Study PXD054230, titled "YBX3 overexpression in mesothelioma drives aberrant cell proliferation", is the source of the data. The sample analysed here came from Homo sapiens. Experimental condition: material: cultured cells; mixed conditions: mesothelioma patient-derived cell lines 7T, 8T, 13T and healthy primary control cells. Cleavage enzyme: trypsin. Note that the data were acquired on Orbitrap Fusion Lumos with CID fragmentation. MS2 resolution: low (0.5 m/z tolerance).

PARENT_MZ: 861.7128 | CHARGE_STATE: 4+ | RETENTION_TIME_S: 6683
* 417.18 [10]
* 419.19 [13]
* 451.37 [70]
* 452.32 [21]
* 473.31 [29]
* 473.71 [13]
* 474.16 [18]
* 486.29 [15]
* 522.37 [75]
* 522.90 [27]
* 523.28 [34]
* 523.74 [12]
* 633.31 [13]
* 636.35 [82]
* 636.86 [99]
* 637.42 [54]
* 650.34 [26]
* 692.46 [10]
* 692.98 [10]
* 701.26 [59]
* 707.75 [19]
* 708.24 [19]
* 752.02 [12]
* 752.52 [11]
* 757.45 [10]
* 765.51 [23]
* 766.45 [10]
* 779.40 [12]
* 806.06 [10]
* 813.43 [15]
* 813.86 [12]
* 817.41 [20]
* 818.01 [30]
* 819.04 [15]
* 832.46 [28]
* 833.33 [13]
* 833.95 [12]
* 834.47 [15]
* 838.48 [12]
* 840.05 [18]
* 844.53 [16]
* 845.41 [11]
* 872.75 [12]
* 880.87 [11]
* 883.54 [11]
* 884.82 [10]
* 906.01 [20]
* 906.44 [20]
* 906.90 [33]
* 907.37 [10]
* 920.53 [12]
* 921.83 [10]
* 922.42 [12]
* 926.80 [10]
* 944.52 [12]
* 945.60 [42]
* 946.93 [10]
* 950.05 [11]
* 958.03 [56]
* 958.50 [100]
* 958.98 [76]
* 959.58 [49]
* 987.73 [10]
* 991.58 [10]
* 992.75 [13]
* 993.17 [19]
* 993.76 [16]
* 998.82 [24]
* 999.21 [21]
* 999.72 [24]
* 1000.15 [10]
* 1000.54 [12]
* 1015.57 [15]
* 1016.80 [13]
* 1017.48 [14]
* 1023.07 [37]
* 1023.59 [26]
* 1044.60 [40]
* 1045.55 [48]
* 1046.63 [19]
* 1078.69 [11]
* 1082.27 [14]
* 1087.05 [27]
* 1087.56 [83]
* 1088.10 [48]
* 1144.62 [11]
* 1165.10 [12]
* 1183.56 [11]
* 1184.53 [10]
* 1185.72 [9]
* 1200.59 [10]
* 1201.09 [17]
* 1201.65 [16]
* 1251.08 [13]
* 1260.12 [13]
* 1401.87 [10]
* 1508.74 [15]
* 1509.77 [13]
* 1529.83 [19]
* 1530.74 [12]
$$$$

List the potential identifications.
(+304.21)-NPNAMLVNLEEPLASTYQDILYQAK(+304.21) (very high)

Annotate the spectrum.
y1+ (451.37), y2+ (522.37), y3+ (650.34), y4+ (813.43), y14++ (958.50), y16++ (1087.56), y18++ (1200.59), b1+ (419.19), b4+ (701.26), b5+ (832.46), b6+ (945.60), b7+ (1044.60), b9++ (636.35), b11+ (1529.83), b12++ (813.86), b14++ (906.01), y1+ M+1 (452.32), b5+ M+1 (833.33), b11+ M+1 (1530.74)

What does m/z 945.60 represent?
m/z 945.60 is due to b6+, that is, the first 6 residues (NPNAML), charge 1+.

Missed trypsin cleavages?
The peptide contains none.